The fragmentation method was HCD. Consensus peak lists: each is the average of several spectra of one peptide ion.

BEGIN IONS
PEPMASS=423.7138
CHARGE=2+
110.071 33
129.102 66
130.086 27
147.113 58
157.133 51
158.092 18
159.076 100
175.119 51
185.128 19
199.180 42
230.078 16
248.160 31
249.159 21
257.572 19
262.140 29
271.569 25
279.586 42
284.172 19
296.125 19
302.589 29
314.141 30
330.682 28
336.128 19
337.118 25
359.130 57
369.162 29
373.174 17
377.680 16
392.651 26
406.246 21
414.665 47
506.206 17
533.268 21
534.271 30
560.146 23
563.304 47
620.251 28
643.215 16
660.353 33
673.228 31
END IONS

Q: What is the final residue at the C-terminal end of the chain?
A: Lysine, symbol K.

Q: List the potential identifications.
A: DAPSEVTK, 0.99

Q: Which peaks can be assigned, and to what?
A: 129.102 y1-H2O, 130.086 y1-NH3, 147.113 y1, 159.076 a2, 248.160 y2, 330.682 y6++, 563.304 y5, 660.353 y6